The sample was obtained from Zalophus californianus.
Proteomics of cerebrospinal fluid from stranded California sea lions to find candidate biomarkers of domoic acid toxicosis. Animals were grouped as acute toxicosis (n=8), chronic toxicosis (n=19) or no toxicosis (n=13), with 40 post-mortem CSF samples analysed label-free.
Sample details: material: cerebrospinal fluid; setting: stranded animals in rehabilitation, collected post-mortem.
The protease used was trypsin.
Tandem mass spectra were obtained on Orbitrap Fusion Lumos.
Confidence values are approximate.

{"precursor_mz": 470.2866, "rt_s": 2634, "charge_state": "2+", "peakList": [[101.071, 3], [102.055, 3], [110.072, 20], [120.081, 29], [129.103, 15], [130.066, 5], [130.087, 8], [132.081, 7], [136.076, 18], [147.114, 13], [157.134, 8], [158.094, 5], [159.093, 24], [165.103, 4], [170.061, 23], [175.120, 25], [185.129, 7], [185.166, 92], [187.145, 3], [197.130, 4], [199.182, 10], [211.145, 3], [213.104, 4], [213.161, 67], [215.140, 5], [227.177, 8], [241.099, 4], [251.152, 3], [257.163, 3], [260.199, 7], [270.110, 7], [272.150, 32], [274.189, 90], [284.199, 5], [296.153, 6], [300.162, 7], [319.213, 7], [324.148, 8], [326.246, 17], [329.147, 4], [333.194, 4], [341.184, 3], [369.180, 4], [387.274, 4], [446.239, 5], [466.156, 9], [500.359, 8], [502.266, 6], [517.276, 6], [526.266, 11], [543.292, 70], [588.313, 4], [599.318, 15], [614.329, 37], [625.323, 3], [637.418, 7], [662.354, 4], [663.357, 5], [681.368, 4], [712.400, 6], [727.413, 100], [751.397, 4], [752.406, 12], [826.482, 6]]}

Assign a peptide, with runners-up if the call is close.
LVLAPGDVR - 99%

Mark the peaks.
y7	727.413
a2	185.166
y2	274.189
y5	543.292
b2	213.161
y6	614.329
y5^2	272.150
y1	175.120
b3	326.246
y5-NH3	526.266
LA-CO internal	157.134
PGD internal	270.110
LA internal	185.129
y8	826.482
y4	446.239
y1-NH3	158.094
VLA internal	284.199
PGDV internal	369.180
y2-NH3	257.163